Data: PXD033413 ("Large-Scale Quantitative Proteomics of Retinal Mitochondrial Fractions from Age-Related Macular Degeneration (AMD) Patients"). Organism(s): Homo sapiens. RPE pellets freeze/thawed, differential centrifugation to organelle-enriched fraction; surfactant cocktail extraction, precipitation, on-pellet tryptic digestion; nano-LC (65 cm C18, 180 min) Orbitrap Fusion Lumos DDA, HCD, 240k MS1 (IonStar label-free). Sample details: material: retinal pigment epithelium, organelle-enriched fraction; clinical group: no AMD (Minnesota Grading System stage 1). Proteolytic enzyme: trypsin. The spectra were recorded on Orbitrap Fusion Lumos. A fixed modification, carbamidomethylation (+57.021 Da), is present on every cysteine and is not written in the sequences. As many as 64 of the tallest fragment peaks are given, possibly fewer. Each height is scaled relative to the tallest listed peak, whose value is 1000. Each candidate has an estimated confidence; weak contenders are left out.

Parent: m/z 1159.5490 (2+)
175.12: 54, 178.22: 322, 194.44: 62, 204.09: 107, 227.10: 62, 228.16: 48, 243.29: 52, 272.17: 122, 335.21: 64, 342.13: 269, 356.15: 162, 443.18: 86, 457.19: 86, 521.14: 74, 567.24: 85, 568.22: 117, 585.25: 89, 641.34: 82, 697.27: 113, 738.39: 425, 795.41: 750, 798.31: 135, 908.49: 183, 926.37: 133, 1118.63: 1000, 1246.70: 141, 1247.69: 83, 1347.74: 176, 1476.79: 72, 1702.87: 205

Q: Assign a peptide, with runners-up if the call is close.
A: [+42.0106]-MTPEDPEETQPLLGPPGGSAPR (0.99)

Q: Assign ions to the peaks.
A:
1118.63	y12
795.41	y9
738.39	y8
342.13	internal PED
1702.87	y17
908.49	y10
1347.74	y14
356.15	internal PEE
1246.70	y13
272.17	y2
568.22	internal PEDPE
697.27	internal PEDPEE
585.25	internal PEETQ
443.18	internal TPED
457.19	internal PEET
641.34	y7
1476.79	y15
227.10	internal PE
175.12	y1

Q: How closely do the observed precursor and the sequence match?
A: -2.7 ppm, based on a calculated m/z of 1159.5521.

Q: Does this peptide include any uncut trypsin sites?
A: No missed cleavages.

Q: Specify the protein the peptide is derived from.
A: Solute carrier family 2, facilitated glucose transporter member 8 (SLC2A8, Q9NY64), residues 1 to 22.

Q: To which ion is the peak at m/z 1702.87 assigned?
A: The peak at m/z 1702.87 is the ion y17, which here means the last 17 residues (PEETQPLLGPPGGSAPR), charge 1+.